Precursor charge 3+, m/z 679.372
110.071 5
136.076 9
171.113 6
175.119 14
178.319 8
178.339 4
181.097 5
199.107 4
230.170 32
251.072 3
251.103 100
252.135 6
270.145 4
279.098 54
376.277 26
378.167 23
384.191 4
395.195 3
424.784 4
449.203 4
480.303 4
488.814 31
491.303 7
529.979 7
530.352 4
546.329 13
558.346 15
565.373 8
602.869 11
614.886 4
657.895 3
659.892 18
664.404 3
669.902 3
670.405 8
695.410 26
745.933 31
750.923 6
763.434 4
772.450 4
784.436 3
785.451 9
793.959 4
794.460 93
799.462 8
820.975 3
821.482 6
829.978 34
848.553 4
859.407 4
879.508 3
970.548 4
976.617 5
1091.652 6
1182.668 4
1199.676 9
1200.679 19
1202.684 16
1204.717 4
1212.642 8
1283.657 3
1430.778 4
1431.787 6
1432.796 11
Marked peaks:
  376.277 y1 +K[TMT6plex]
  491.303 y2 +D
  424.784 y3 2+ +K[TMT6plex]
  976.617 y4 +Q
  488.814 y4 2+
  1091.652 y5 +D
  546.329 y5 2+
  602.869 y6 2+ +L
  659.892 y7 2+ +N
  695.410 y8 2+ +A
  745.933 y9 2+ +T
  794.460 y10 2+ +P
  829.978 y11 2+ +A
  879.508 y12 2+ +V
  279.098 b2 +DY
  378.167 b3 +V
  449.203 b4 +A
  480.303 y4-NH3 2+
  785.451 y10-H2O 2+
  820.975 y11-H2O 2+
  251.103 a2
  171.113 int. VA
  181.097 int. PT-H2O
  199.107 int. PT
  252.135 int. APT-H2O
  270.145 int. APT
  384.191 int. PTAN
  136.076 immonium Y
  230.170 cleaved tag
  821.482 y11-H2O 2+ isotope
Top hit: DYVAPTANLDQK[TMT6plex]DK[TMT6plex] (99%)
Modified residues: a TMT 6/10/11-plex tag on K12 and a TMT 6/10/11-plex tag on K14 | Elemental formula: C84[13C]8H148N20[15N]2O29 | Theoretical neutral mass: 2035.0992 Da | Cleavages seen: 12 of 13 | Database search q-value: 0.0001 | Protein match: Staphylococcal nuclease domain-containing protein 1 (SND1, Q7KZF4) | Species: Homo sapiens | Precursor neutral mass: 2035.094 Da

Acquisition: The sample derives from Homo sapiens. Experimental condition: material: cultured cells. Peptides were generated by digestion with trypsin. Which instrument and fragmentation? Orbitrap Fusion Lumos and HCD.